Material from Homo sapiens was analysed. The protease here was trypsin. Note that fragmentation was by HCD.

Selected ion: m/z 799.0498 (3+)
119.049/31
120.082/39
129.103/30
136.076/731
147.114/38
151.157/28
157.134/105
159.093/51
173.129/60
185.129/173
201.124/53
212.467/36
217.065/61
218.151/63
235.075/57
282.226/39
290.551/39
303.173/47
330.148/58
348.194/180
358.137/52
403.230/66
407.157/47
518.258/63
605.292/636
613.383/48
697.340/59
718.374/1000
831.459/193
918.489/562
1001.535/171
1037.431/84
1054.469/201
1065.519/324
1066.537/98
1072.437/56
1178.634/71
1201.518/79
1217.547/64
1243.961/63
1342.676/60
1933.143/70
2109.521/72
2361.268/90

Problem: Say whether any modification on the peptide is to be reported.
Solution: Modified: yes (oxidation on M11).

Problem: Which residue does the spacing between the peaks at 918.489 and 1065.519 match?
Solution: The interval measures 147.030 and matches methionine (M) with oxidation, residue mass 147.035.

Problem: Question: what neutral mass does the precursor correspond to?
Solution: 2394.128 Da, obtained as 3 × (m/z − 1.00728).

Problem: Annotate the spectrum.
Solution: y1-H2O at 129.10 | imm(Y) at 136.08 | y1 at 147.11 | a2 at 157.13 | imm(W) at 159.09 | b2 at 185.13 | y2-NH3 at 201.12 | int(M(ox)S-H2O) at 217.07 | y2 at 218.15 | int(M(ox)S) at 235.08 | b3 at 348.19 | int(NNE) at 358.14 | y4 at 403.23 | int(NEY) at 407.16 | y5 at 518.26 | y6 at 605.29 | b5 at 697.34 | y7 at 718.37 | y8 at 831.46 | y9 at 918.49 | y10-CH4SO at 1001.54 | b8-NH3 at 1037.43 | b8 at 1054.47 | y10 at 1065.52 | b9 at 1217.55

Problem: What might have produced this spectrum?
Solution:
1) ALYYWNNEYIM(ox)SLISDNAAK (confidence 0.99)

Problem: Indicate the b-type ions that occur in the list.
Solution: b2, b3, b5, b8 and b9.

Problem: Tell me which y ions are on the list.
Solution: y1, y2, y4, y5, y6, y7, y8, y9 and y10.